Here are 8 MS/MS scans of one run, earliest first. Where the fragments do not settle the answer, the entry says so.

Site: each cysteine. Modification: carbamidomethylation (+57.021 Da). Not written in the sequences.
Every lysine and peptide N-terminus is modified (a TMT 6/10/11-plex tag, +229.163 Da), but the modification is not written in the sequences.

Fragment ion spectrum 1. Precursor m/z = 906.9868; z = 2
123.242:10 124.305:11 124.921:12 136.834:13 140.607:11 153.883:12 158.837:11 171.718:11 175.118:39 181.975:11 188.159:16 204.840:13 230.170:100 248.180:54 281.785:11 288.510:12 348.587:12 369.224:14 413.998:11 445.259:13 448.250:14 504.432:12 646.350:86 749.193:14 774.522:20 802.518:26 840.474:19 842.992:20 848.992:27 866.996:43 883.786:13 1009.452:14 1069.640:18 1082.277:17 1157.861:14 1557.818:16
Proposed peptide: TNKPST(+79.97)PTTATR, probability 0.80; else TNKPS(+79.97)TPTTATR, probability 0.10
Positional isomers that this scan does not fully resolve.
Protein's organism: Homo sapiens
Precursor neutral mass: 1811.959 Da
Peaks accounted for under the best match: 175.12 -> y1; 230.17 -> cleaved tag; 445.26 -> b2; 448.25 -> y4; 646.35 -> y6; 774.52 -> a3; 802.52 -> b3; 1069.64 -> b6-H3PO4

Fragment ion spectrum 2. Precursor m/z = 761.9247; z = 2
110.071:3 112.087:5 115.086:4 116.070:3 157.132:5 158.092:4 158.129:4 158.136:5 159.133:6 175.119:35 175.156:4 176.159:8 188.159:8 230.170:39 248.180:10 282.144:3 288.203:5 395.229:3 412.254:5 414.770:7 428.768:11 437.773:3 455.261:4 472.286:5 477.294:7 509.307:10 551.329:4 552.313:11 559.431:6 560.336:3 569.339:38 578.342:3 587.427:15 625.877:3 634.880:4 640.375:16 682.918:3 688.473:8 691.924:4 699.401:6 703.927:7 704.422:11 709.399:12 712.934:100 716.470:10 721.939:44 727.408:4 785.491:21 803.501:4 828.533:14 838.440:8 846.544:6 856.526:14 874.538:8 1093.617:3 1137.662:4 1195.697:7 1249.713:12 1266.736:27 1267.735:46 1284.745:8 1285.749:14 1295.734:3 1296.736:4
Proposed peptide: KES(+79.97)APPSLR, probability 0.99
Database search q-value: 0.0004
Protein's organism: Homo sapiens
Precursor neutral mass: 1521.835 Da
Peaks accounted for: 112.09 -> imm R-NH3; 158.09 -> y1-NH3; 175.12 -> y1; 230.17 -> cleaved tag; 282.14 -> int(PPS); 288.20 -> y2; 395.23 -> int(PPSL); 428.77 -> b4-H3PO4^2; 455.26 -> y4-NH3; 472.29 -> y4; 477.29 -> b5-H3PO4^2; 551.33 -> y5-H2O; 552.31 -> y5-NH3; 559.43 -> a1; 569.34 -> y5; 587.43 -> b1; 625.88 -> b8-H3PO4^2; 640.38 -> y6; 688.47 -> a2; 709.40 -> y7-H3PO4; 712.93 -> parent-H3PO4^2; 716.47 -> b2; 785.49 -> b3-H3PO4; 838.44 -> y8-H3PO4; 856.53 -> b4-H3PO4; 1137.66 -> b7-H3PO4

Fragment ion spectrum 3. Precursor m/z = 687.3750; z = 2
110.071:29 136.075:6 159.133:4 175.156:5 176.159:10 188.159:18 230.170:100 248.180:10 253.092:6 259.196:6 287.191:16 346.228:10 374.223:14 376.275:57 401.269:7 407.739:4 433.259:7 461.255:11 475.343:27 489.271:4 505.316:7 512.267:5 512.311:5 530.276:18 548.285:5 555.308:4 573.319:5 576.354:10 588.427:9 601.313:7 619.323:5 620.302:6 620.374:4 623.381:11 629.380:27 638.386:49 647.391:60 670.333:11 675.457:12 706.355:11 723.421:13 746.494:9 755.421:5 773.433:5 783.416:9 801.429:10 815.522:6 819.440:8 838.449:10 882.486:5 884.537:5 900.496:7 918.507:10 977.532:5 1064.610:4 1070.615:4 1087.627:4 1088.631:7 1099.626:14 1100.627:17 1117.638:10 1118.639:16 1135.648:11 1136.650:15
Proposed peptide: GSSSAS(+79.97)IVK, probability 0.55; else GSSS(+79.97)ASIVK, probability 0.45
Positional isomers that this scan does not fully resolve.
Protein's organism: Homo sapiens
Precursor neutral mass: 1372.735 Da
Peaks accounted for under the best match: 230.17 -> cleaved tag; 259.20 -> a1; 287.19 -> b1; 346.23 -> a2; 374.22 -> b2; 376.28 -> y1; 433.26 -> a3; 461.26 -> b3; 475.34 -> y2; 530.28 -> b4-H2O; 548.29 -> b4; 588.43 -> y3; 601.31 -> b5-H2O; 619.32 -> b5; 638.39 -> parent-H3PO4^2; 755.42 -> y4; 801.43 -> b7-H3PO4; 815.52 -> y6-H3PO4; 900.50 -> b8-H3PO4

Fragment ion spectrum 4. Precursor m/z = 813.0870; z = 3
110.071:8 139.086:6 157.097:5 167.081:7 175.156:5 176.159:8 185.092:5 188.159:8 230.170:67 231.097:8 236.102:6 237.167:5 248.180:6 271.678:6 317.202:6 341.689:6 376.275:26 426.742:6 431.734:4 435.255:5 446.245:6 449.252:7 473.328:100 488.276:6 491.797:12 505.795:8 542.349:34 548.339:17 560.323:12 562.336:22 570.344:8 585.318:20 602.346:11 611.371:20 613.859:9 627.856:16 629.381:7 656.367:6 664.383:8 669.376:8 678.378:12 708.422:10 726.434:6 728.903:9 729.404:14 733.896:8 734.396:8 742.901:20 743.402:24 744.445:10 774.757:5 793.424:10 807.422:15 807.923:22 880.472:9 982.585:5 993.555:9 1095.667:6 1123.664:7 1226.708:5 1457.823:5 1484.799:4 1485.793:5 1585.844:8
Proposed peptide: SERPPTILMTEEPSS(+79.97)PK, probability 0.98
Protein's organism: Homo sapiens
Precursor neutral mass: 2436.239 Da
Peaks accounted for: 157.10 -> int(PS-CO); 167.08 -> int(PS-H2O); 185.09 -> int(PS); 230.17 -> cleaved tag; 231.10 -> int(TE); 237.17 -> y2^2; 271.68 -> y3-H3PO4^2; 317.20 -> b1; 341.69 -> b4-NH3^2; 376.28 -> y1; 446.25 -> b2; 449.25 -> b6^2; 473.33 -> y2; 505.80 -> b7^2; 542.35 -> y3-H3PO4; 562.34 -> b8^2; 585.32 -> b3-NH3; 602.35 -> b3; 627.86 -> b9^2; 629.38 -> y4-H3PO4; 669.38 -> b10-H2O^2; 678.38 -> b10^2; 726.43 -> y5-H3PO4; 733.90 -> b11-H2O^2; 734.40 -> b11-H2O^2 iso1; 742.90 -> b11^2; 743.40 -> b11^2 iso1; 807.42 -> b12^2; 807.92 -> b12^2 iso1; 880.47 -> b6-NH3; 993.56 -> b7-NH3; 1095.67 -> a8; 1123.66 -> b8; 1484.80 -> b11; 1485.79 -> b11 iso1

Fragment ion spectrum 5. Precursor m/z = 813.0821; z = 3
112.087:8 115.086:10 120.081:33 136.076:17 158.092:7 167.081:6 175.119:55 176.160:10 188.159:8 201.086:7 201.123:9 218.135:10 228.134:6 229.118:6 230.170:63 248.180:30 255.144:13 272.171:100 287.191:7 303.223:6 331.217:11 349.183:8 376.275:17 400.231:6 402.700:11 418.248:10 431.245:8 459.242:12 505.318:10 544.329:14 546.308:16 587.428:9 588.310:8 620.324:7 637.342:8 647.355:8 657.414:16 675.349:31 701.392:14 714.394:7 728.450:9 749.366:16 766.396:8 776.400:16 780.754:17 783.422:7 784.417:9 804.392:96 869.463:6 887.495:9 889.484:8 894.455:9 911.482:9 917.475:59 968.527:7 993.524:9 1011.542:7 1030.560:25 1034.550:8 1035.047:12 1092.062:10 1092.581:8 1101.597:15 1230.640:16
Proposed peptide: TSQEELLAEVVQGQSRT(+79.97)PR, probability 0.85; else TSQEELLAEVVQGQS(+79.97)RTPR, probability 0.10
Positional isomers that this scan does not fully resolve.
Protein's organism: Homo sapiens
Precursor neutral mass: 2436.224 Da
Peaks accounted for under the best match: 112.09 -> imm R-NH3; 158.09 -> y1-NH3; 175.12 -> y1; 201.09 -> int(AE); 201.12 -> int(EV-CO); 228.13 -> int(VQ); 229.12 -> int(EV); 230.17 -> cleaved tag; 255.14 -> y2-NH3; 272.17 -> y2; 303.22 -> a1; 331.22 -> b1; 418.25 -> b2; 546.31 -> b3; 647.36 -> a4; 675.35 -> b4; 776.40 -> a5; 783.42 -> y7-H3PO4; 804.39 -> b5; 889.48 -> a6; 911.48 -> y8-H3PO4; 917.48 -> b6; 1030.56 -> b7; 1034.55 -> b17-H3PO4^2; 1035.05 -> b17-H3PO4^2 iso1; 1101.60 -> b8; 1230.64 -> b9

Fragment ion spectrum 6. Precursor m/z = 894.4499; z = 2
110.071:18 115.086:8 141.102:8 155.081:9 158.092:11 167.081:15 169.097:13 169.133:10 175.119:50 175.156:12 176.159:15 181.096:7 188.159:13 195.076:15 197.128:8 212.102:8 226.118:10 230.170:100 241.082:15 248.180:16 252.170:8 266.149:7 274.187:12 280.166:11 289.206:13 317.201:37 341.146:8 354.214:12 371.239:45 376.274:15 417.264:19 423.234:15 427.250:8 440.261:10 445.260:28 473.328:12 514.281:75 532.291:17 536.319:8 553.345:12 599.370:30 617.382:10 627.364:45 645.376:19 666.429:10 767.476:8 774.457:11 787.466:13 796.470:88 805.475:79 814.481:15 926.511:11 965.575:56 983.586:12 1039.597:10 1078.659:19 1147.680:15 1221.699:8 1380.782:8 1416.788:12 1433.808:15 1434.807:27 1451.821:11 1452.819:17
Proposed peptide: SQS(+79.97)LPTTLLS(+79.97)PVR, probability 0.80; else SQSLPT(+79.97)TLLS(+79.97)PVR, probability 0.15
Positional isomers that this scan does not fully resolve.
Protein's organism: Homo sapiens
Precursor neutral mass: 1786.885 Da
Peaks accounted for under the best match: 158.09 -> y1-NH3; 175.12 -> y1; 230.17 -> cleaved tag; 274.19 -> y2; 289.21 -> a1; 317.20 -> b1; 354.21 -> y3-NH3; 371.24 -> y3; 417.26 -> a2; 427.25 -> b2-H2O; 440.26 -> y4-H3PO4; 445.26 -> b2; 514.28 -> b3-H3PO4; 553.35 -> y5-H3PO4; 627.36 -> b4-H3PO4; 666.43 -> y6-H3PO4; 767.48 -> y7-H3PO4; 926.51 -> b7-H3PO4; 965.58 -> y9-H3PO4; 1039.60 -> b8-H3PO4; 1078.66 -> y10-H3PO4

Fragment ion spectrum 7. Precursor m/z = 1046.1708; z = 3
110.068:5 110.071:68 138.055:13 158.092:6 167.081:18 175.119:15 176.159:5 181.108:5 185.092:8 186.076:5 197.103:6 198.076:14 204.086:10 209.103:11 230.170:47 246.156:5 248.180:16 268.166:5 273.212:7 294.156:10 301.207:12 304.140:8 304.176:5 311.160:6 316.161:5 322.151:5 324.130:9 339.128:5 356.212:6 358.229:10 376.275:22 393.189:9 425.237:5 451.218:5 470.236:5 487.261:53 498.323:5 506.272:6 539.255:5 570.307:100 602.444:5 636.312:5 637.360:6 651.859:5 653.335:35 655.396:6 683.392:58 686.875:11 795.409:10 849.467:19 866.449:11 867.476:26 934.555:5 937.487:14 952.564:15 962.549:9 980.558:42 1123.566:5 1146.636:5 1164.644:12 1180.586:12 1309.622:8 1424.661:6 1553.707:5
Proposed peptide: AGPDLPSLPSHALEDEGWAAAAPS(+79.97)PGSAR, probability 0.99
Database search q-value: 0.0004
Protein's organism: Homo sapiens
Precursor neutral mass: 3135.491 Da
Peaks accounted for: 110.07 -> imm H; 158.09 -> y1-NH3; 167.08 -> int(PS-H2O); 175.12 -> y1; 181.11 -> int(HA-CO); 185.09 -> int(PS); 209.10 -> int(HA); 230.17 -> cleaved tag; 246.16 -> y2; 273.21 -> a1; 301.21 -> b1; 304.14 -> int(PSH-H2O); 316.16 -> y3-NH3; 322.15 -> int(PSH); 358.23 -> b2; 393.19 -> int(PSHA); 470.24 -> y5-NH3; 487.26 -> y5; 506.27 -> int(PSHAL); 570.31 -> b4; 653.34 -> y7-H3PO4; 655.40 -> a5; 683.39 -> b5; 686.88 -> b12^2; 795.41 -> y9-H3PO4; 849.47 -> b7-H2O; 866.45 -> y10-H3PO4; 867.48 -> b7; 937.49 -> y11-H3PO4; 952.56 -> a8; 962.55 -> b8-H2O; 980.56 -> b8; 1123.57 -> y12-H3PO4; 1146.64 -> b10-H2O; 1164.64 -> b10; 1180.59 -> y13-H3PO4; 1309.62 -> y14-H3PO4; 1424.66 -> y15-H3PO4; 1553.71 -> y16-H3PO4

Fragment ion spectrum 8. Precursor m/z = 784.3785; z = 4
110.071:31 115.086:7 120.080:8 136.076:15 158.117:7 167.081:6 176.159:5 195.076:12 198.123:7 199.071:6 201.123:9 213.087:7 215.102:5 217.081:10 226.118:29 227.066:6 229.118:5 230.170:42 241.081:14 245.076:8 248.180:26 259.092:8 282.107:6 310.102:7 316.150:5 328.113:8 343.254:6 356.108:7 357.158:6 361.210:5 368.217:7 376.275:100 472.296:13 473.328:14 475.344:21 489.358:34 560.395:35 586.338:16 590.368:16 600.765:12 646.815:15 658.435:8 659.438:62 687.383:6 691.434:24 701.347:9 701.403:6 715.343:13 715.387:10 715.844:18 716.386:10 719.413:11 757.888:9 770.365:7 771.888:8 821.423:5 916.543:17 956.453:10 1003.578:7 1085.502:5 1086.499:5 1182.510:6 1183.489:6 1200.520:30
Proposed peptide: LENEGS(+79.97)DEDIETDVLYSPQMALK, probability 0.99
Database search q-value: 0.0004
Protein's organism: Homo sapiens
Precursor neutral mass: 3133.485 Da
Peaks accounted for: 136.08 -> imm Y; 230.17 -> cleaved tag; 316.15 -> int(TDV); 343.25 -> b1; 357.16 -> int(PQM); 376.28 -> y1; 472.30 -> b2; 489.36 -> y2; 560.40 -> y3; 586.34 -> b3; 687.38 -> a4; 691.43 -> y4; 715.39 -> b4; 916.54 -> y6; 956.45 -> b7-H3PO4; 1003.58 -> y7; 1200.52 -> b9-H3PO4

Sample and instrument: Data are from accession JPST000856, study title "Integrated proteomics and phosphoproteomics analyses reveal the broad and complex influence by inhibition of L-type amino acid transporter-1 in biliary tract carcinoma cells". The sample material stems from Homo sapiens. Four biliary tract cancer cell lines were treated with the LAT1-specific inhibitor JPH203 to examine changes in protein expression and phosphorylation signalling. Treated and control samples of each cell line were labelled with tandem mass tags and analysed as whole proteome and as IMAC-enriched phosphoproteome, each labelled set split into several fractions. Sample details: strain: KKU-213; material: biliary tract cancer cells; extract: IMAC phosphopeptide enrichment. Cleaved with trypsin. The measurements were made on Q Exactive.